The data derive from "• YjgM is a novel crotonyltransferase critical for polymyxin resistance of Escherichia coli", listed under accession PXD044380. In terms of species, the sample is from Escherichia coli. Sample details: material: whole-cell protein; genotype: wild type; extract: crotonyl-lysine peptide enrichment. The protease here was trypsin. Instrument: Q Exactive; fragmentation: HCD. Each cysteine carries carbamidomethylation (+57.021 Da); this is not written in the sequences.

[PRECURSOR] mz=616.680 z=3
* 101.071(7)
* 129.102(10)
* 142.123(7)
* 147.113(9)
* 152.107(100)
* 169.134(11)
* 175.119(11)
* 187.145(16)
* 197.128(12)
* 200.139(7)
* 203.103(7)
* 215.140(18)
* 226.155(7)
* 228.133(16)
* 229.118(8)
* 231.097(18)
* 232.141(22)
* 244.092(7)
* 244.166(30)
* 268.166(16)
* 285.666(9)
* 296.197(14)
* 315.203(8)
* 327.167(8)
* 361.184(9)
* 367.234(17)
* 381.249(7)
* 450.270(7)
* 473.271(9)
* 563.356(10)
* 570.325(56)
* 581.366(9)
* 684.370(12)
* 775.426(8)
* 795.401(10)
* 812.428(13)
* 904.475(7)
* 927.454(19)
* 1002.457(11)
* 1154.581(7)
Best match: LTVAK[Crotonyl]LNIDQNPGTAPK - 0.99
Chemical formula: C82H138N22O26
Theoretical neutral mass: 1847.0153 Da
Bond coverage: 11 of 16
Protein's organism: Escherichia coli
Observed mass: 1847.018 Da
Order taken from the database: L1-T2, V3-K5, N7-I8, G13-T14
Peak assignments:
* 101.071(7) immonium Q
* 129.102(10) y1-H2O
* 142.123(7) ?
* 147.113(9) y1
* 152.107(100) ?
* 169.134(11) ?
* 175.119(11) ?
* 187.145(16) a2
* 197.128(12) b2-H2O
* 200.139(7) ?
* 203.103(7) ?
* 215.140(18) b2
* 226.155(7) y2-H2O
* 228.133(16) y5-H2O²⁺
* 229.118(8) int. ID
* 231.097(18) ?
* 232.141(22) ?
* 244.092(7) int. DQ
* 244.166(30) y2
* 268.166(16) int. AK[Crotonyl]
* 285.666(9) y6²⁺
* 296.197(14) b3-H2O
* 315.203(8) y3
* 327.167(8) int. PGTA
* 361.184(9) ?
* 367.234(17) b4-H2O
* 381.249(7) int. AK[Crotonyl]L
* 450.270(7) ?
* 473.271(9) y5
* 563.356(10) b5-H2O
* 570.325(56) y6
* 581.366(9) b5
* 684.370(12) y7
* 775.426(8) ?
* 795.401(10) y8-NH3
* 812.428(13) y8
* 904.475(7) ?
* 927.454(19) y9
* 1002.457(11) ?
* 1154.581(7) y11